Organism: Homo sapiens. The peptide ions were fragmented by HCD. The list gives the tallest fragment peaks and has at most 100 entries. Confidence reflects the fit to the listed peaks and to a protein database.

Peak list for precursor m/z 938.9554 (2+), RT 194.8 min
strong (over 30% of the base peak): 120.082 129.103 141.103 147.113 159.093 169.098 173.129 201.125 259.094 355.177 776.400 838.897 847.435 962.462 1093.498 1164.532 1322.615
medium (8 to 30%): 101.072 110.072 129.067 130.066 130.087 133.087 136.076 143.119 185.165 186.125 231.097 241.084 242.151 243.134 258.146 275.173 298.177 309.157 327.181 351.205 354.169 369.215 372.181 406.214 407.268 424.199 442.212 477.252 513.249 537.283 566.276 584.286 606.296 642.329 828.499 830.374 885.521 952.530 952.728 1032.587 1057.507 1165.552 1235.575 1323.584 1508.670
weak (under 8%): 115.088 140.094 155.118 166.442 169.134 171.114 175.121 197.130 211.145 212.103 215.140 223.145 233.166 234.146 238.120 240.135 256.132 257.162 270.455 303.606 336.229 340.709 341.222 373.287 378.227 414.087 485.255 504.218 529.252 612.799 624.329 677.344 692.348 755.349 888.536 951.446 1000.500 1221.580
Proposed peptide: SLPAWSAAMDAGLEAMQK, very strong
Modifications: none | Formula: C81H129N21O26S2 | Order taken from the database: S1-L2, G12-L13
Fragment annotation: {"y1 +K": 147.11, "y2 +Q": 275.17, "y3 +M": 406.21, "y4 +A": 477.25, "y5 +E": 606.30, "y7 +GL": 776.40, "y8 +A": 847.44, "y9 +D": 962.46, "y10 +M": 1093.50, "y11 +A": 1164.53, "y12 +A": 1235.58, "y13 +S": 1322.62, "y16²⁺ +PAW": 838.90, "b2 +SL": 201.13, "b3 +P": 298.18, "b4 +A": 369.22, "b6 +WS": 642.33, "y1-H2O": 129.10, "y1-NH3": 130.09, "y2-H2O": 257.16, "y2-NH3": 258.15, "y16-NH3²⁺": 830.37, "b4-H2O": 351.21, "b5-H2O": 537.28, "a2": 173.13, "a4": 341.22, "internal AG": 129.07, "internal PA-CO": 141.10, "internal GL-CO": 143.12, "internal PA": 169.10, "internal GL": 171.11, "internal LP": 211.15, "internal LE-CO": 215.14, "internal AGL": 242.15, "internal LE": 243.13, "internal PAW": 355.18, "internal PAWS": 442.21, "internal PAWSA": 513.25, "internal PAWSAA": 584.29, "imm(Q)": 101.07, "imm(W)": 159.09}